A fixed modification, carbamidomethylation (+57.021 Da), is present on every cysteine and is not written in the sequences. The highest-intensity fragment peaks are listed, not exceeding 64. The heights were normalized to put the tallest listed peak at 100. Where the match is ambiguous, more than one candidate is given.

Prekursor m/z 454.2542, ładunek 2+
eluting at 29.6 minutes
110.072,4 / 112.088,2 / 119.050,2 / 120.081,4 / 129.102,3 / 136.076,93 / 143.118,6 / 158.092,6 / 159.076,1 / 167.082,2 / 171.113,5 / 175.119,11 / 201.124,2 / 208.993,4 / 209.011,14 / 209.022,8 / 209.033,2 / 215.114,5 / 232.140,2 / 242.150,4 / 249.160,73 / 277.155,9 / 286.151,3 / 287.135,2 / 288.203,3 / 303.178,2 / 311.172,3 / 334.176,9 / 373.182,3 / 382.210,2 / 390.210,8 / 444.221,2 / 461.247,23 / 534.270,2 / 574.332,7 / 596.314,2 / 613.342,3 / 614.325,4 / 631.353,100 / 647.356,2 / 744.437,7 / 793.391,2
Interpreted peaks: y1 = 175.119, y2 = 232.140, y3 = 303.178, y4 = 390.210, y5 = 461.247, y6 = 574.332, y7 = 631.353, y8 = 744.437, b2 = 277.155, b3 = 334.176, y1-17 = 158.092, y2-17 = 215.114, y3-17 = 286.151, y4-17 = 373.182, y5-17 = 444.221, y7-18 = 613.342, y7-17 = 614.325, a2 = 249.160, int(IG-28) = 143.118, int(AS) = 159.076, int(IG) = 171.113, int(GLA) = 242.150, int(ASAG) = 287.135, immonium R-17 = 112.088, immonium Y = 136.076
Peptide: YIGLASAGR
Certainty: 99%
Modifications: none | Theoretical neutral mass: 906.4923 Da | Precursor mass error: +1.7 ppm | Bond coverage: 8 of 8 | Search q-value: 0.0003 | Stretches of unproven order: none

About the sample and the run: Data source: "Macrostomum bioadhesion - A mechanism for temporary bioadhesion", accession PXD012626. Origin (species): Macrostomum lignano. Conditions of this sample: strain: DV1; material: tail tissue; extract: deglycosylated. Proteins were proteolysed with trypsin. MS instrument: Q Exactive | fragmentation: HCD.